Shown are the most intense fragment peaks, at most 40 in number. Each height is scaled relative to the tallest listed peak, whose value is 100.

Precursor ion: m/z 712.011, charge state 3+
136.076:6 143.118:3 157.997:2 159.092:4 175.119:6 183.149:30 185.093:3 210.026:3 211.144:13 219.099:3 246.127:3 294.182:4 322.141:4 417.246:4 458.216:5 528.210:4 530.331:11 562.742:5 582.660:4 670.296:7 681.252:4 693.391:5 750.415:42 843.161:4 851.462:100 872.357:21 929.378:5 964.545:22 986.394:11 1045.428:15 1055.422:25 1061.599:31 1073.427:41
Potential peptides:
1) WDRPDSDGGSPITGYLIER (confidence 0.99)
Modified residues: none
Theoretical neutral mass: 2133.0127 Da
Intensity explained: 92%
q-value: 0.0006
From protein: Titin (Ttn, A2ASS6)
Neutral mass: 2133.011 Da
Cleavage: one end was not made by the enzyme
Stretches of unproven order: W1-R3, P4-D5, S6-D7, I17-E18
Interpreted peaks: 136.076 = imm(Y) | 159.092 = imm(W) | 175.119 = y1 | 183.149 = PI-CO internal | 185.093 = SP internal | 211.144 = PI internal | 322.141 = TGY internal | 417.246 = y3 | 458.216 = b3 | 528.210 = b10-H2O++ | 530.331 = y4 | 670.296 = b5 | 693.391 = y5 | 750.415 = y6 | 851.462 = y7 | 872.357 = b7 | 929.378 = b8 | 964.545 = y8 | 986.394 = b9 | 1045.428 = a10 | 1055.422 = b10-H2O | 1061.599 = y9 | 1073.427 = b10

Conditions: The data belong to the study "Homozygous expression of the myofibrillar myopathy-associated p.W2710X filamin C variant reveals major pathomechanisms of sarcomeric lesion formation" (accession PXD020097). Biological source: Mus musculus. Protein digestion was performed with trypsin. The data come from Q Exactive.